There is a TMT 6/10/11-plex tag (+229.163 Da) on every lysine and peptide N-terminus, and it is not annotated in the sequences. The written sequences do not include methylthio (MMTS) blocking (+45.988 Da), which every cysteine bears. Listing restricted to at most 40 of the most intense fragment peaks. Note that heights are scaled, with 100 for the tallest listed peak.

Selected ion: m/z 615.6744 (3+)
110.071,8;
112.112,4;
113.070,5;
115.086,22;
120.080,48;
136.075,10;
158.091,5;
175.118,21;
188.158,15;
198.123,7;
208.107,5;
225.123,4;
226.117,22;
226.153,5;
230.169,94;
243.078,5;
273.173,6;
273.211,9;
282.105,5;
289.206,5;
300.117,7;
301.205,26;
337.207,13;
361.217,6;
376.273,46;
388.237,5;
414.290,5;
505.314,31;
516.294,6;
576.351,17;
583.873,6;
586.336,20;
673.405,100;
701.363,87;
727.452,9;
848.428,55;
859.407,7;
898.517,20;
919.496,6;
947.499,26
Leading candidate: ALGDDFVPQPAEK - 0.99
Molecular formula: C78[13C]8H135N17[15N]2O25 | Theoretical neutral mass: 1844.0086 Da | Precursor error: -3.9 ppm | Intensity explained: 79% | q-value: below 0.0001 | Source protein: Valine--tRNA ligase, mitochondrial (Vars2, Q6MG21) | Protein positions: 760-772 | Organism: Rattus norvegicus | Precursor neutral mass: 1844.001 Da
What each peak is: {"y4": 673.405, "intact tag": 230.169, "b5": 701.363, "b6": 848.428, "immonium F": 120.080, "y1": 376.273, "y2": 505.314, "b7": 947.499, "b1": 301.205, "internal PQ": 226.117, "b4": 586.336, "y6": 898.517, "y3": 576.351, "y4^2": 337.207, "a1": 273.211, "internal PQ-CO": 198.123, "a7": 919.496, "b2": 414.290}

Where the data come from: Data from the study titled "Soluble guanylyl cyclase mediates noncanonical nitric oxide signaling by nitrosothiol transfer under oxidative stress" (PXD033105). Organisms in this study: Mus musculus and Rattus norvegicus. Proteins digested with trypsin, TMT 10-plex labelled, pooled, high-pH RP fractionated; biotinylated (formerly S-nitrosated) peptides enriched by avidin affinity; nano-LC C18 on Orbitrap, data-dependent CID MS/MS. The digesting enzyme was trypsin. Acquisition was done on Q Exactive HF.